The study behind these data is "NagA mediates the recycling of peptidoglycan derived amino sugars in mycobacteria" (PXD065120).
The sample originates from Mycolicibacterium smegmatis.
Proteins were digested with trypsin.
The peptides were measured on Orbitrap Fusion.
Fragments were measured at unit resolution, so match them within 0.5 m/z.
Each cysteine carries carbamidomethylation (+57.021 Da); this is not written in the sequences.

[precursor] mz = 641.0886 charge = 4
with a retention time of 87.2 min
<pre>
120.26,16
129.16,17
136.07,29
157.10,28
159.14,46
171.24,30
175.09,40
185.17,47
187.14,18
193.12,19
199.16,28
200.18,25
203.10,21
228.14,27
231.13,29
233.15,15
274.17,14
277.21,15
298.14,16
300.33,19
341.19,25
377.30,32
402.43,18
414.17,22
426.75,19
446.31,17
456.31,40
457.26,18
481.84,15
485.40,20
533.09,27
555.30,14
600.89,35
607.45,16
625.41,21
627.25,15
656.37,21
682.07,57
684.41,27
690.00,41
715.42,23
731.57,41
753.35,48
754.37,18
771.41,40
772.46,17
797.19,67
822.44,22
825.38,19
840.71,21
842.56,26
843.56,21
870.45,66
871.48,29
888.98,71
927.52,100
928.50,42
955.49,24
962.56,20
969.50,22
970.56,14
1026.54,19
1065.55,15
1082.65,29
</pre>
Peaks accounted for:
| m/z | ion |
|---|---|
| 175.09 | y1 |
| 274.17 | y2 |
| 715.42 | y6 |
| 927.52 | y8 |
| 625.41 | y11++ |
| 682.07 | y12++ |
| 731.57 | y13++ |
| 797.19 | y14++ |
| 456.31 | b4 |
| 277.21 | b5++ |
| 684.41 | b6 |
| 771.41 | b7 |
| 870.45 | b8 |
| 969.50 | b9 |
| 485.40 | b9++ |
| 157.10 | y1-H2O |
| 753.35 | b7-H2O |
| 1082.65 | b10-H2O |
| 129.16 | a1 |
| 656.37 | a6 |
| 772.46 | b7 isotope |
| 871.48 | b8 isotope |
| 928.50 | y8 isotope |
| 970.56 | b9 isotope |
Candidate: RGELPMSVVMVIANHPDLAEQVR
ID confidence: 99%
Modified residues: none
Chemical formula: C110H185N33O33S2
Precursor error: -0.0 ppm
Cleavages seen: 13 of 22
Protein: Formyltetrahydrofolate deformylase (purU, I7FIK2)
Taxon: Mycolicibacterium smegmatis
Order taken from the database: R1-L4, A13-H15, P16-D17, L18-Q21